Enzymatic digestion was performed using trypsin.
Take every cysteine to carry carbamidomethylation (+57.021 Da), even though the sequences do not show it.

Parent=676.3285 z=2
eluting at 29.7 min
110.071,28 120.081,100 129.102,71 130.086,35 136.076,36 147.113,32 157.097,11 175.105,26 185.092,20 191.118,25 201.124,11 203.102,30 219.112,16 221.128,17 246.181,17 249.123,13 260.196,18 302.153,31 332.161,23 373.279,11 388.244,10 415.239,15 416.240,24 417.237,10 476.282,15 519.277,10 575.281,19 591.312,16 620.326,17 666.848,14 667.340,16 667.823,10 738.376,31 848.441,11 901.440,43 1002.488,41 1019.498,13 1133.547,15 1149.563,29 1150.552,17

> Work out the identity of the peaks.
y1 +K 147.113 | y2 +V 246.181 | y5 +ASD 519.277 | y6 +T 620.326 | y8 +DL 848.441 | y10 +GN 1019.498 | y11 +N 1133.547 | b2 +FA 219.112 | y1-H2O 129.102 | y1-NH3 130.086 | y6-NH3^2 302.153 | y10-NH3 1002.488 | a2 191.118 | precursor-NH3^2 667.823 | Imm-F 120.081

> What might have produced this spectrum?
* FANGNDLTASDVK: high

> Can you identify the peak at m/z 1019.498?
Ion: y10. m/z: 1019.498. Corresponds to the last 10 residues (GNDLTASDVK), charge 1+.

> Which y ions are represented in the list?
y1, y2, y5, y6, y8, y10 and y11.

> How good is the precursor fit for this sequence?
+0.7 ppm, based on a calculated m/z of 676.3281.

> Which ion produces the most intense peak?
For m/z 120.081, the assignment is Imm-F: the immonium ion of phenylalanine.